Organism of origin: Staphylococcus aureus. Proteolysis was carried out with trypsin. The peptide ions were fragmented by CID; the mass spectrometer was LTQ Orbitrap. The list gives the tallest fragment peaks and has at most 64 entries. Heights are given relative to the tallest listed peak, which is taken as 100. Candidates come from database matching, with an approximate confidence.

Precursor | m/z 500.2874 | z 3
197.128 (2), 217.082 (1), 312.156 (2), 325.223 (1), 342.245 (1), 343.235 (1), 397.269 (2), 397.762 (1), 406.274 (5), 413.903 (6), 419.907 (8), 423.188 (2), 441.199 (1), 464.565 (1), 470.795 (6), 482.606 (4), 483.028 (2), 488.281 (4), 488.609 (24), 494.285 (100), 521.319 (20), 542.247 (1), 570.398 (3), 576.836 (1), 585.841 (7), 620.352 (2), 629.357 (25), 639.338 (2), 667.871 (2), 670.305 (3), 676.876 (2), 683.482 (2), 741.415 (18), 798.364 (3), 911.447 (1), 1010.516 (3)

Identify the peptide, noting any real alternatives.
{"QLSETEQLVKPVK": 0.99}

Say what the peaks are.
343.235 is y3, 570.398 is y5, 683.482 is y6, 342.245 is y6++, 406.274 is y7++, 470.795 is y8++, 521.319 is y9++, 585.841 is y10++, 629.357 is y11++, 419.907 is y11+++, 676.876 is b12++, 325.223 is y3-H2O, 397.762 is y7-NH3++, 576.836 is y10-H2O++, 620.352 is y11-H2O++, 312.156 is b3-NH3, 441.199 is b4-NH3, 542.247 is b5-NH3, 670.305 is b6-H2O, 798.364 is b7-H2O, 911.447 is b8-H2O, 1010.516 is b9-H2O, 667.871 is b12-H2O++, 494.285 is precursor-H2O+++, 197.128 is int(PV), 217.082 is int(SE)